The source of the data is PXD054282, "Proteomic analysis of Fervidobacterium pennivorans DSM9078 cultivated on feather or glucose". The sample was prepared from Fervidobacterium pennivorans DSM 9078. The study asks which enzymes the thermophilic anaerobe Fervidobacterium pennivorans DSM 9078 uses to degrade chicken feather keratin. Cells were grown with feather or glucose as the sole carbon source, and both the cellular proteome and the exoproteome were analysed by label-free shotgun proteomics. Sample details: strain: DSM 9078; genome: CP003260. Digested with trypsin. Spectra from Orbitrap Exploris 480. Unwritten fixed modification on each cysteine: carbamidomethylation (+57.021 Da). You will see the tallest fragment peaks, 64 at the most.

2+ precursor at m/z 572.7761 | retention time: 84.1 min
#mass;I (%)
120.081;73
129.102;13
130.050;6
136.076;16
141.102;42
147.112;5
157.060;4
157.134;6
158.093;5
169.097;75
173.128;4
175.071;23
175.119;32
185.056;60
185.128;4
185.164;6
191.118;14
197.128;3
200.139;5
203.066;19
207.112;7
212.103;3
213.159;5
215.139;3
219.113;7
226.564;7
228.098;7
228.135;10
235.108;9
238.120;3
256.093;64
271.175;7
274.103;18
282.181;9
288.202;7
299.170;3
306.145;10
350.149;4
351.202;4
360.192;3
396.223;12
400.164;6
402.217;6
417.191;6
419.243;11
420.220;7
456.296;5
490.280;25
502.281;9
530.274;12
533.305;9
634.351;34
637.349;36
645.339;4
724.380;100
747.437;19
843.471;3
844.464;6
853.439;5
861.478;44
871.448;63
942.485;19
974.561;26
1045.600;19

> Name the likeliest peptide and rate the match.
1. DSAFSFAMIR [99%]

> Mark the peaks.
  724.380 y6
  120.081 immonium F
  256.093 b3-H2O
  871.448 y7
  185.056 b2-H2O
  637.349 y5
  175.119 y1
  490.280 y4
  175.071 a2
  203.066 b2
  942.485 y8
  274.103 b3
  191.118 internal AF-CO
  419.243 y3
  306.145 internal SAF
  235.108 internal FS
  207.112 internal FS-CO
  288.202 y2
  271.175 y2-NH3
  219.113 internal AF
  402.217 y3-NH3
  853.439 y7-H2O
  158.093 y1-NH3

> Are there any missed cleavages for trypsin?
No site was missed.

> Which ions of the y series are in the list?
y1, y2, y3, y4, y5, y6, y7 and y8.

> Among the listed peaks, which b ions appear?
b2 and b3.

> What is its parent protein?
3-oxoacid CoA-transferase, B subunit (Ferpe_0537, H9UAY2), residues 85 to 94.